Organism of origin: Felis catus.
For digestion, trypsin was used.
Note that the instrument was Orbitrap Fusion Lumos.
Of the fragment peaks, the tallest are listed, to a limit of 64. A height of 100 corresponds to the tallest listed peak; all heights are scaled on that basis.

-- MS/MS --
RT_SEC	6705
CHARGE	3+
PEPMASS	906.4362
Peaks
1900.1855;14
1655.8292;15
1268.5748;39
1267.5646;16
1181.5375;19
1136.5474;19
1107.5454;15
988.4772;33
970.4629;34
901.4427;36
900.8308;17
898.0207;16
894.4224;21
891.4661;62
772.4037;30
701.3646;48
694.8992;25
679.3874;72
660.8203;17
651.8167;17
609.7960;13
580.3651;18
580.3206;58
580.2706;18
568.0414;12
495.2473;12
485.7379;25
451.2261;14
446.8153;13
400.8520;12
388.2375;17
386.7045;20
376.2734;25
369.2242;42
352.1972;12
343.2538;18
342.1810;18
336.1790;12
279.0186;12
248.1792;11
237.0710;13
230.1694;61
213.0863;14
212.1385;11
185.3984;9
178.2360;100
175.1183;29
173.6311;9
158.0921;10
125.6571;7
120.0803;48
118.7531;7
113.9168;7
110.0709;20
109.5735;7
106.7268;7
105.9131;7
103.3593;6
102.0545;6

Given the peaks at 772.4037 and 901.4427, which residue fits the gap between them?
A gap of 129.0390 fits glutamate (E), residue mass 129.0426.

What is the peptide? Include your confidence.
{"[TMT6plex]-GTPSEAESFTTLSC[Carbamidomethyl]EPDVPNPPR": 0.99}

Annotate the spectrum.
ion	m/z
imm E	102.0545
imm F	120.0803
y1-17	158.0921
y1	175.1183
int PD	213.0863
intact tag	230.1694
y3-17	352.1972
y3	369.2242
b2	388.2375
y5	580.3206
y6	679.3874
b5	701.3646
b6	772.4037
y8	891.4661
b7	901.4427
b8-18	970.4629
b8	988.4772
y11	1267.5646